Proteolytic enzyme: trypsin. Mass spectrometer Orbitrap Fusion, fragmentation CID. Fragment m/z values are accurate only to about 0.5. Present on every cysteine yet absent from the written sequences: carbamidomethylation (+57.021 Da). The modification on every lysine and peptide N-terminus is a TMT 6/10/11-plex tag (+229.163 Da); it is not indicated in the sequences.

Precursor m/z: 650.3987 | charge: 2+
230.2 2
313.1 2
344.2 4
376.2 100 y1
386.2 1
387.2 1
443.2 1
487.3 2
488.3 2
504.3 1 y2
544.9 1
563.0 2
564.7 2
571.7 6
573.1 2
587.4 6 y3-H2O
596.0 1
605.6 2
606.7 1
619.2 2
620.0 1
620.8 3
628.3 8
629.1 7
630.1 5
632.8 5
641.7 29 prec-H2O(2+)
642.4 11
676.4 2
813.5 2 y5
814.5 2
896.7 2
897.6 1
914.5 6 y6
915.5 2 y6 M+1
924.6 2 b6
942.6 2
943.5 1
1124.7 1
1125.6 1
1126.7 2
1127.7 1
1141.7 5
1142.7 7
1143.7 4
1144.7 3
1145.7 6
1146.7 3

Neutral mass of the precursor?
It is 1298.783 Da, since (m/z − 1.00728) × 2 gives that value.

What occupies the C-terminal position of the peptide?
K, that is, lysine.

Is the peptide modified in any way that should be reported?
No, there is none to report.

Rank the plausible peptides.
RTHATQK
ID confidence: 99%

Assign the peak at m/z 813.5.
That peak, m/z 813.5, is y5: the last 5 residues (HATQK), charge 1+.

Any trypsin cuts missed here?
1; cleavage was missed after R1.

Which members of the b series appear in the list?
b6.

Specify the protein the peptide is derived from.
Proton-coupled zinc antiporter SLC30A1 (SLC30A1, Q9Y6M5), residues 63 to 69.